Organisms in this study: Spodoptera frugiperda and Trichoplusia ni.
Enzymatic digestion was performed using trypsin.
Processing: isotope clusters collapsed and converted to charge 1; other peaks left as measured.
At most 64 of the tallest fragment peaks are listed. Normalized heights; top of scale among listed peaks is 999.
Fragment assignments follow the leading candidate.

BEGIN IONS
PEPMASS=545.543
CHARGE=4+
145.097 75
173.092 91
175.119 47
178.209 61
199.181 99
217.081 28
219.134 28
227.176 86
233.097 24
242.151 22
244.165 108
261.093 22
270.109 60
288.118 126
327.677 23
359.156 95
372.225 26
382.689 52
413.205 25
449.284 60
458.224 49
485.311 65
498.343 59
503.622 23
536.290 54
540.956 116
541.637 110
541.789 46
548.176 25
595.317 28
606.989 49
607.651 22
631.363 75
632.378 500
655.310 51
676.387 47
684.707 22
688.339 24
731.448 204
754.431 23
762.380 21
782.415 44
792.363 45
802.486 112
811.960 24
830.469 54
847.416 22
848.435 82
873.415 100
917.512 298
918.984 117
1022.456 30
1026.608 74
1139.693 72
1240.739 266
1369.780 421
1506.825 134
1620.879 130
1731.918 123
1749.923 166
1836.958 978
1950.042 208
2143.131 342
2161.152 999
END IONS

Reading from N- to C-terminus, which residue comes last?
It is arginine (R).

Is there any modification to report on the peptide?
Modifications to report: none.

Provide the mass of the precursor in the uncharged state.
2178.143 Da. Working: subtract the proton mass 1.00728 from the m/z, then multiply by 4.

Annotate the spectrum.
175.119: y1 +R
449.284: y8^2
1026.608: y9 +E
1139.693: y10 +I
1240.739: y11 +T
1369.780: y12 +E
1506.825: y13 +H
1620.879: y15 +GG
1749.923: y16 +E
1836.958: y17 +S
918.984: y17^2
1950.042: y18 +I
676.387: y12-18^2
1731.918: y16-18
413.205: b4-17
655.310: b7-18
792.363: b8-18
1022.456: b10-18
217.081: internal-SE

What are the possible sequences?
* QTISEGGHETIEIASRPVVR [99%]

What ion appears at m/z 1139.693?
Peak m/z 1139.693 -> y10: the last 10 residues (IEIASRPVVR), charge 1+.